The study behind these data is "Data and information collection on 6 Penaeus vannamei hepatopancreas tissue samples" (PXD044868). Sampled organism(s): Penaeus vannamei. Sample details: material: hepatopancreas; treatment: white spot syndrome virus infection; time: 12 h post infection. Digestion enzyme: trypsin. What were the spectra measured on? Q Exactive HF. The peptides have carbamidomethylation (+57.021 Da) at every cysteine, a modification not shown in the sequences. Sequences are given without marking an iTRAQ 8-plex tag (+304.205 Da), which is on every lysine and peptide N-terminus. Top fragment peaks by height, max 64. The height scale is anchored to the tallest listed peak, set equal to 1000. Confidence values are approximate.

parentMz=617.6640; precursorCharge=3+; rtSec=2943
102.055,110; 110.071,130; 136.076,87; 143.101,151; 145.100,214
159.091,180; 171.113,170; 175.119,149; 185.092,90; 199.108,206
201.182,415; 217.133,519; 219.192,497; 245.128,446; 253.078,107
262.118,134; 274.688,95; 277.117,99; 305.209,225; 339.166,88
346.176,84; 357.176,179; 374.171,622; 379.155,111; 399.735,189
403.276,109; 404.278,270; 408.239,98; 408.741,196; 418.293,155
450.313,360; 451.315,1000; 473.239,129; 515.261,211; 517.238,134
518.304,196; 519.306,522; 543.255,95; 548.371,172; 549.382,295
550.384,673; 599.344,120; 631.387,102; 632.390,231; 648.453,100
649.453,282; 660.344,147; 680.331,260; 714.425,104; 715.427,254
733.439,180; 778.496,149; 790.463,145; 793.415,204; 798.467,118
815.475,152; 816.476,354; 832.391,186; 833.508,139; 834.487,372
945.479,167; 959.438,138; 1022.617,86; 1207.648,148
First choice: SCQLILGDAVWER
Assignment confidence: low
Interpreted peaks:
680.33  b3
305.21  whole tag
793.42  b4
832.39  y7
159.09  Imm-W
945.48  y8
175.12  y1
660.34  y5
473.24  y8(2+)
102.06  Imm-E